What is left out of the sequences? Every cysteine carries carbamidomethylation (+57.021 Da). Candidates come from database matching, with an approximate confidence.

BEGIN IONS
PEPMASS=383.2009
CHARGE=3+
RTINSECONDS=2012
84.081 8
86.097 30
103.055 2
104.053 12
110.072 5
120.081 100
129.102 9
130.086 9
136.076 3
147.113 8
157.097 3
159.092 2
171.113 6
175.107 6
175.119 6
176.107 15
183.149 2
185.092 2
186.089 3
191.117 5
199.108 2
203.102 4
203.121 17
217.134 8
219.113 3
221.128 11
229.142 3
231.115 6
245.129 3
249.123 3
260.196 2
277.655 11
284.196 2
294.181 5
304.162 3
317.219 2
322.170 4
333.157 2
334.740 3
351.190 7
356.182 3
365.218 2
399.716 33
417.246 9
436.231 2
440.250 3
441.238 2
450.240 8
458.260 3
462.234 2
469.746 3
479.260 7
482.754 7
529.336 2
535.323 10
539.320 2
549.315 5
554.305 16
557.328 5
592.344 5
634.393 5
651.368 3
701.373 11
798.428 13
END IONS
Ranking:
1. FTTPFHLER [0.99]
Modified residues: none
Precursor error: -1.2 ppm
Explained intensity: 61%
Bonds covered: 7 of 8
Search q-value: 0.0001
Species: Psylliodes chrysocephalus
Precursor neutral mass: 1146.581 Da
Annotation: {"86.097": "imm L/I", "110.072": "imm H", "120.081": "imm F", "171.113": "internal TP-CO", "175.107": "internal TT-CO", "175.119": "y1", "185.092": "internal TT-H2O", "199.108": "internal TP", "203.102": "internal TT", "217.134": "internal PF-CO", "221.128": "a2", "231.115": "b2-H2O", "245.129": "internal PF", "249.123": "b2", "277.655": "y4++", "304.162": "y2", "351.190": "y5++", "399.716": "y6++", "417.246": "y3", "441.238": "y7-H2O++", "450.240": "y7++", "554.305": "y4", "701.373": "y5", "798.428": "y6"}

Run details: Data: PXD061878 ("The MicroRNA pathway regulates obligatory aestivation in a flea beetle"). The analysed material came from Psylliodes chrysocephalus. Recorded for this sample: material: whole body, adult females (pool of 4). Digestion was done with trypsin. Fragmentation was carried out by HCD, with Q Exactive as the instrument.